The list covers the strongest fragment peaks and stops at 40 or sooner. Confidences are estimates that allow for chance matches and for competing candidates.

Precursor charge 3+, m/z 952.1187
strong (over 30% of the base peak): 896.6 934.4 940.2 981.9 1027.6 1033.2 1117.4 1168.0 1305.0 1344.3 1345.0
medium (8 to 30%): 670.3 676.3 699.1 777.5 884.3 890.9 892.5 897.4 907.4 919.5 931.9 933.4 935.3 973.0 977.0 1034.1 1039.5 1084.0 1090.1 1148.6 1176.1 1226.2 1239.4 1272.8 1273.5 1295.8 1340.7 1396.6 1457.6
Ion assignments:
- 676.3: y6
- 777.5: y7
- 892.5: y8
- 670.3: b6
- 884.3: b8
- 981.9: b16 2+
- 1039.5: b17 2+
- 1090.1: b18 2+
- 1305.0: b22 2+
- 1340.7: b23 2+
- 977.0: y16-H2O 2+
- 1084.0: y18-H2O 2+
- 973.0: b16-H2O 2+
- 1148.6: a10 or y19-H2O 2+
Top candidate: QLDALEITYEDWEQDLDTPYGIAR
Reliability: good
Other possibilities: none close
Mods: none
Formula: C127H188N30O45
Theoretical neutral mass: 2853.3345 Da
Mass error: -0.1 ppm
Explained intensity: 34%
Bond coverage: 7 of 23
Measured neutral mass: 2853.334 Da
Stretches of unproven order: Q1-E6, I7-T8, Y9-L16, P19-I22

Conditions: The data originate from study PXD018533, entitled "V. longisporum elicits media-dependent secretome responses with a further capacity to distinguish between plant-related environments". Organism of origin: Verticillium longisporum. Recorded for this sample: strain: Vl43; material: culture supernatant (exoproteome); medium: simulated xylem medium; time: 4 days in test medium after 4 days pre-culture. The protease here was trypsin. For these measurements the instrument was LTQ Orbitrap Velos and fragmentation was done by CID. Fragment tolerance: 0.5 m/z.